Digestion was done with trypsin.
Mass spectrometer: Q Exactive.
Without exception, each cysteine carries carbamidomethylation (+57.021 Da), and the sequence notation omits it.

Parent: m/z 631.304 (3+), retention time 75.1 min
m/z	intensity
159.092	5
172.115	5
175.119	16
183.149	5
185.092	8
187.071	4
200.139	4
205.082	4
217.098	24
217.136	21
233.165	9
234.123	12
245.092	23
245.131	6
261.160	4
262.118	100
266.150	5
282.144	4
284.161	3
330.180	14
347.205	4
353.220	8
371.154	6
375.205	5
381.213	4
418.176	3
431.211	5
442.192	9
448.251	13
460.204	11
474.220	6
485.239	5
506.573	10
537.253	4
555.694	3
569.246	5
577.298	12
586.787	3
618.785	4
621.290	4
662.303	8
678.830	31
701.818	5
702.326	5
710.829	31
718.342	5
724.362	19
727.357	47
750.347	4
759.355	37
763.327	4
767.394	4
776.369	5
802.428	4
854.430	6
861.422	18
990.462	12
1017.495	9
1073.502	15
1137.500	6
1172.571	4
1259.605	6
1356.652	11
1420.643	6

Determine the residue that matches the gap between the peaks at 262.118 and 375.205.
The spacing comes out at 113.087. That corresponds to leucine or isoleucine (L/I), residue mass 113.084.

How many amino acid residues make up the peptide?
16 residues.

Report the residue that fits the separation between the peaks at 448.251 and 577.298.
Measured gap 129.047 versus residue mass 129.043: a match to glutamate (E).

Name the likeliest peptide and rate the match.
FNLPPSVM(+15.99)EHFETATR
Match probability: 99%

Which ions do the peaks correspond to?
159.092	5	none
172.115	5	none
175.119	16	y1
183.149	5	none
185.092	8	internal PS
187.071	4	none
200.139	4	none
205.082	4	none
217.098	24	none
217.136	21	none
233.165	9	none
234.123	12	a2
245.092	23	b2-17
245.131	6	none
261.160	4	none
262.118	100	b2
266.150	5	internal PSV-18
282.144	4	internal PPS
284.161	3	internal PSV
330.180	14	y3-17
347.205	4	y3
353.220	8	none
371.154	6	none
375.205	5	b3
381.213	4	internal PPSV
418.176	3	none
431.211	5	y7^2+
442.192	9	none
448.251	13	y4
460.204	11	none
474.220	6	none
485.239	5	none
506.573	10	y13^3+
537.253	4	none
555.694	3	none
569.246	5	none
577.298	12	y5
586.787	3	y10-64^2+
618.785	4	y10^2+
621.290	4	none
662.303	8	y11^2+
678.830	31	y12-64^2+
701.818	5	y12-18^2+
702.326	5	y12-18^2+ iso1
710.829	31	y12^2+
718.342	5	none
724.362	19	y6
727.357	47	y13-64^2+
750.347	4	y13-18^2+
759.355	37	y13^2+
763.327	4	none
767.394	4	none
776.369	5	none
802.428	4	none
854.430	6	none
861.422	18	y7
990.462	12	y8
1017.495	9	none
1073.502	15	y9-64
1137.500	6	y9
1172.571	4	y10-64
1259.605	6	y11-64
1356.652	11	y12-64
1420.643	6	y12